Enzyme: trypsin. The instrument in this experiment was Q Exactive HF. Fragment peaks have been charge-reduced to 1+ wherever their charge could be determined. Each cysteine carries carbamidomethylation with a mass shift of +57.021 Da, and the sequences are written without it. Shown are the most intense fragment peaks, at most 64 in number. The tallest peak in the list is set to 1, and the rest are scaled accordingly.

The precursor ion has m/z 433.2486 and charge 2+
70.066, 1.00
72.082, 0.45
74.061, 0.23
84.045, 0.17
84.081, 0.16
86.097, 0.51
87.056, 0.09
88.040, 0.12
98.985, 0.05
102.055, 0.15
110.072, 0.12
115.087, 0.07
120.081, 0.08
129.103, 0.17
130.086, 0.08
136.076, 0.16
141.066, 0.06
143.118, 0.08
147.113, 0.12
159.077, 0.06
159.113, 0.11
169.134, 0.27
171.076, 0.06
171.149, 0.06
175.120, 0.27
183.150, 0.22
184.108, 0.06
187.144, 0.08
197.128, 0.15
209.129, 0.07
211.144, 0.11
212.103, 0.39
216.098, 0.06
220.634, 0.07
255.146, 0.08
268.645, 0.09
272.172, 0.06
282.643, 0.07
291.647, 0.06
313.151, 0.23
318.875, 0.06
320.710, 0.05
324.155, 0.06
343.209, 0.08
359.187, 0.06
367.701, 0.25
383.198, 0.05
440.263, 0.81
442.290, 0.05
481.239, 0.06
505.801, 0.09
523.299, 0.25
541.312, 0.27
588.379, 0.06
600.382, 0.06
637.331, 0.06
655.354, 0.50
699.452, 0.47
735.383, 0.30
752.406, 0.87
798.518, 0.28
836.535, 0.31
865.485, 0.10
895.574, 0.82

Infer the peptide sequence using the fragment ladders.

The precursor at m/z 433.2486, charge 2+, has a neutral mass of 864.483 Da.

y ions, from the C-terminus, starting at water plus a proton (19.018):
y1 175.120: +156.102 = R
y2 272.172: +97.052 = P
y3 343.209: +71.037 = A
y4 440.263: +97.054 = P
y5 541.312: +101.049 = T
y6 655.354: +114.042 = N
y7 752.406: +97.052 = P
Between the last y ion and the whole peptide (MH+): 113.08 = L/I

LPNTPAPR matches; calculated mass 864.482 Da. Caveat: nothing in these steps tells L from I.

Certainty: secure, 99%
Interpreted peaks: 70.07: imm P, 74.06: imm T, 86.10: imm L/I, 87.06: imm N, 175.12: y1, 183.15: a2, 184.11: PN-CO internal, 211.14: b2, 212.10: PN internal, 216.10: NT internal, 220.63: y4²⁺, 255.15: y2-NH3, 272.17: y2, 313.15: PNT internal, 343.21: y3, 367.70: y7-H2O²⁺, 440.26: y4, 481.24: PNTPA internal, 523.30: y5-H2O, 541.31: y5, 655.35: y6, 735.38: y7-NH3, 752.41: y7, 865.49: parent